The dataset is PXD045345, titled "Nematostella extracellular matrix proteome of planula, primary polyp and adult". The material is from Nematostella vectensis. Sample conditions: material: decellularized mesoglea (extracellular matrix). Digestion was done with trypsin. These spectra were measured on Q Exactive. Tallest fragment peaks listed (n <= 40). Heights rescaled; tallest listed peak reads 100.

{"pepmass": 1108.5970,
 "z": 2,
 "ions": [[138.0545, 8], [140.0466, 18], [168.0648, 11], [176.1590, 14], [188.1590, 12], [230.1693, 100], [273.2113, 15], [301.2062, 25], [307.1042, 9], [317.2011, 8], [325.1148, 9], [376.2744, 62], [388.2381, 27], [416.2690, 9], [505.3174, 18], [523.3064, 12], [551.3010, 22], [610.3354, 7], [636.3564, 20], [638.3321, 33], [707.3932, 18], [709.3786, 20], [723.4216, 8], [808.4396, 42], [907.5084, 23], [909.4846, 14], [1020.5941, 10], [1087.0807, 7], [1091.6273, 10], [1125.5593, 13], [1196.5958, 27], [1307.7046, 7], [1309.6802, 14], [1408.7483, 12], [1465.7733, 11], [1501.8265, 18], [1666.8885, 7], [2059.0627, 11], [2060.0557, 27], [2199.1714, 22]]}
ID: [TMT6plex]-ASYSLGTSEAIVTAMEK[TMT6plex]
ID confidence: very high
PTMs: a TMT 6/10/11-plex tag on the N-terminus and a TMT 6/10/11-plex tag on K17
Molecular formula: C91[13C]8H164N20[15N]2O32S
Theoretical neutral mass: 2215.1812 Da
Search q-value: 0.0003
Source protein: Acyl-CoA synthetase family member 2, mitochondrial (NEMVEDRAFT_v1g219471, A7SYF0)
Stretches of unproven order: S8-E9
Peak labels:
230.1693,intact tag
273.2113,a1
301.2062,b1
376.2744,y1
388.2381,b2
505.3174,y2
523.3064,a3
551.3010,b3
610.3354,a4
636.3564,y3
638.3321,b4
707.3932,y4
808.4396,b6
907.5084,y6
909.4846,b7
1020.5941,y7
1091.6273,y8
1125.5593,b9
1196.5958,b10
1307.7046,y10
1309.6802,b11
1408.7483,b12
1465.7733,y12